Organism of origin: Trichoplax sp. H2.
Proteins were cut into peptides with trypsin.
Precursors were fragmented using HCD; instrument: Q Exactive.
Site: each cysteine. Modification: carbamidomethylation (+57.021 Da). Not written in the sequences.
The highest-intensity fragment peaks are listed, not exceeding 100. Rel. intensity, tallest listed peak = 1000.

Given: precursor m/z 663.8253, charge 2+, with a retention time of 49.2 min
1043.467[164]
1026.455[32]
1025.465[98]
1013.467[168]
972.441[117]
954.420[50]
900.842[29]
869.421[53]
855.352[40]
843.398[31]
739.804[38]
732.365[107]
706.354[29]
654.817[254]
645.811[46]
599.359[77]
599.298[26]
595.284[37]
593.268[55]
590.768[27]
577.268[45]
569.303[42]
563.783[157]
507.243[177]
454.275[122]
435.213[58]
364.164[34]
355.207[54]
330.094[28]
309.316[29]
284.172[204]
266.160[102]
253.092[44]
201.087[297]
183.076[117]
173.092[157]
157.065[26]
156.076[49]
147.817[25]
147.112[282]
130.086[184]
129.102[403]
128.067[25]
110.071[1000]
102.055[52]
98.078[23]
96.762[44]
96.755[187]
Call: EALGSHYDVAHK (confidence 0.99)
PTMs: none
Theoretical neutral mass: 1325.6364 Da
Matched intensity: 84%
Bond coverage: 10 of 11
Residues whose order the peaks leave open: G4-S5
Peak annotations: 102.055: a1 | 110.071: imm(H) | 129.102: y1-H2O | 130.086: y1-NH3 | 147.112: y1 | 173.092: a2 | 183.076: b2-H2O | 201.087: b2 | 266.160: y2-H2O | 284.172: y2 | 355.207: y3 | 435.213: y7 2+ | 454.275: y4 | 507.243: y9 2+ | 563.783: y10 2+ | 569.303: y5 | 577.268: b6-H2O | 590.768: b11 2+ | 595.284: b6 | 599.298: y11 2+ | 654.817: prec-H2O 2+ | 732.365: y6 | 855.352: b8-H2O | 869.421: y7 | 954.420: b9-H2O | 972.441: b9 | 1013.467: y9 | 1025.465: b10-H2O | 1043.467: b10